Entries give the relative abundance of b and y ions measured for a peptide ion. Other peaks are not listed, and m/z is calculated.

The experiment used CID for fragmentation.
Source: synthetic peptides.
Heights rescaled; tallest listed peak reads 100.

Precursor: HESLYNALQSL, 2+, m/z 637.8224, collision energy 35
mz[219.134]=16 "y_2"
mz[267.109]=1 "b_2"
mz[347.193]=12 "y_3"
mz[354.141]=1 "b_3"
mz[408.188]=5 "b_7++"
mz[460.277]=8 "y_4"
mz[464.730]=23 "b_8++"
mz[467.225]=4 "b_4"
mz[528.759]=18 "b_9++"
mz[531.314]=7 "y_5"
mz[572.275]=100 "b_10++"
mz[630.288]=9 "b_5"
mz[645.357]=1 "y_6"
mz[744.331]=10 "b_6"
mz[808.420]=4 "y_7"
mz[815.368]=20 "b_7"
mz[921.504]=1 "y_8"
mz[928.452]=30 "b_8"
mz[1008.536]=1 "y_9"
mz[1056.511]=44 "b_9"
mz[1143.543]=2 "b_10"

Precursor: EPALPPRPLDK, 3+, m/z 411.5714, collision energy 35
mz[147.113]=19 "y_1"
mz[188.116]=1 "y_3++"
mz[227.103]=100 "b_2"
mz[262.140]=6 "y_2"
mz[298.140]=6 "b_3"
mz[363.219]=54 "y_6++"
mz[375.224]=3 "y_3"
mz[381.219]=4 "b_7++"
mz[411.745]=1 "y_7++"
mz[468.287]=12 "y_8++"
mz[472.277]=15 "y_4"
mz[486.287]=7 "b_9++"
mz[508.277]=6 "b_5"
mz[552.332]=14 "y_10++"
mz[605.329]=3 "b_6"
mz[628.378]=6 "y_5"
mz[725.430]=51 "y_6"
mz[761.430]=1 "b_7"
mz[858.483]=1 "b_8"
mz[935.567]=2 "y_8"
mz[1086.594]=1 "b_10"

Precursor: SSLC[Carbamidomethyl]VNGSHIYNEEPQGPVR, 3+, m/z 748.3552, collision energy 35
mz[274.187]=2 "y_2"
mz[278.664]=3 "y_5++"
mz[288.155]=3 "b_3"
mz[327.190]=19 "y_6++"
mz[371.240]=9 "y_3"
mz[428.262]=16 "y_4"
mz[448.186]=4 "b_4"
mz[456.233]=7 "y_8++"
mz[471.709]=8 "b_9++"
mz[513.254]=4 "y_9++"
mz[528.251]=7 "b_10++"
mz[547.254]=9 "b_5"
mz[556.320]=5 "y_5"
mz[594.786]=9 "y_10++"
mz[609.782]=15 "b_11++"
mz[651.328]=9 "y_11++"
mz[653.373]=100 "y_6"
mz[661.297]=17 "b_6"
mz[666.804]=11 "b_12++"
mz[718.319]=13 "b_7"
mz[719.857]=29 "y_12++"
mz[731.325]=58 "b_13++"
mz[763.373]=5 "y_13++"
mz[782.416]=29 "y_7"
mz[791.884]=17 "y_14++"
mz[795.846]=47 "b_14++"
mz[805.351]=6 "b_8"
mz[844.373]=3 "b_15++"
mz[848.906]=61 "y_15++"
mz[898.440]=53 "y_16++"
mz[908.402]=13 "b_16++"
mz[911.458]=12 "y_8"
mz[936.913]=9 "b_17++"
mz[942.410]=2 "b_9"
mz[978.455]=47 "y_17++"
mz[1025.501]=14 "y_9"
mz[1034.973]=33 "b_19++"
mz[1034.997]=33 "y_18++"
mz[1055.494]=8 "b_10"
mz[1078.513]=3 "y_19++"
mz[1188.564]=7 "y_10"
mz[1218.557]=13 "b_11"
mz[1332.600]=5 "b_12"
mz[1582.761]=1 "y_14"
mz[1590.685]=7 "b_14"

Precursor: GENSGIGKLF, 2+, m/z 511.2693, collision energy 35
mz[166.086]=33 "y_1"
mz[187.071]=6 "b_2"
mz[279.170]=25 "y_2"
mz[289.189]=1 "y_5++"
mz[301.114]=4 "b_3"
mz[361.216]=1 "y_7++"
mz[372.188]=4 "b_8++"
mz[388.146]=11 "b_4"
mz[407.265]=9 "y_3"
mz[418.237]=12 "y_8++"
mz[428.730]=17 "b_9++"
mz[445.168]=7 "b_5"
mz[464.287]=73 "y_4"
mz[558.252]=26 "b_6"
mz[577.371]=18 "y_5"
mz[615.273]=3 "b_7"
mz[634.392]=29 "y_6"
mz[721.424]=14 "y_7"
mz[743.368]=34 "b_8"
mz[835.467]=16 "y_8"
mz[856.452]=100 "b_9"

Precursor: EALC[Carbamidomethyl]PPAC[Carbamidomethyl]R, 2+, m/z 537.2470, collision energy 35
mz[175.119]=1 "y_1"
mz[201.087]=3 "b_2"
mz[252.123]=2 "y_4++"
mz[300.650]=6 "y_5++"
mz[314.171]=4 "b_3"
mz[335.150]=2 "y_2"
mz[380.665]=11 "y_6++"
mz[406.187]=5 "y_3"
mz[437.207]=12 "y_7++"
mz[472.726]=2 "y_8++"
mz[474.202]=20 "b_4"
mz[503.239]=4 "y_4"
mz[571.254]=1 "b_5"
mz[600.292]=100 "y_5"
mz[668.307]=1 "b_6"
mz[739.344]=1 "b_7"
mz[760.323]=12 "y_6"
mz[873.407]=3 "y_7"
mz[899.375]=2 "b_8"
mz[944.444]=2 "y_8"